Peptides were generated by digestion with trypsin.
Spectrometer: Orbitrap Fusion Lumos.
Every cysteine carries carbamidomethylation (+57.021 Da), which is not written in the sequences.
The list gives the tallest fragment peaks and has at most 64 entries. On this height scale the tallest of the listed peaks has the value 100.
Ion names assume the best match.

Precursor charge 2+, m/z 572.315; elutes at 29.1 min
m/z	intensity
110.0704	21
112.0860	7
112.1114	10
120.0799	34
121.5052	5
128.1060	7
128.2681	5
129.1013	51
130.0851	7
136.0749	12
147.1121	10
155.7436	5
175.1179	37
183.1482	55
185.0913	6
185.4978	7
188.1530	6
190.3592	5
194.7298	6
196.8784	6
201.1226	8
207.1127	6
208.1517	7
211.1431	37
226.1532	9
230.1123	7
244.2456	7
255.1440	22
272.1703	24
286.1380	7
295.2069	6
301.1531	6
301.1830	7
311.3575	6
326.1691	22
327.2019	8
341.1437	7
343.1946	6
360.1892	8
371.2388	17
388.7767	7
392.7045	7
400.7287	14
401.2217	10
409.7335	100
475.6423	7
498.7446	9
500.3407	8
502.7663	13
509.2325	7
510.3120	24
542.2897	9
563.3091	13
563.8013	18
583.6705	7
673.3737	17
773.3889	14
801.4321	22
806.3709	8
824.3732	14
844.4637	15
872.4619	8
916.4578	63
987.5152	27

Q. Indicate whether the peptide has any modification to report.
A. Yes, this peptide has an acetaldehyde adduct on the N-terminus.

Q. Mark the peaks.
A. 175.1179 [y(1)], 272.1703 [y(2)], 371.2388 [y(3)], 409.7335 [y(6)(2+)], 502.7663 [y(8)(2+)], 211.1431 [b(2)], 326.1691 [b(3)], 773.3889 [b(6)], 872.4619 [b(7)], 255.1440 [y(2)-NH3], 510.3120 [y(4)-NH3], 673.3737 [y(5)-NH3], 801.4321 [y(6)-NH3], 401.2217 [y(6)-NH3(2+)], 916.4578 [y(7)-NH3], 112.1114 [a(1)], 183.1482 [a(2)], 844.4637 [a(7)], 563.3091 [parent-H2O(2+)], 563.8013 [parent-NH3(2+)], 112.0860 [imm R-NH3], 136.0749 [imm Y]

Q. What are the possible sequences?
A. (+26)-LADQYRVPR
Estimated probability: 0.85

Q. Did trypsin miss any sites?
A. After R6; 1 in total.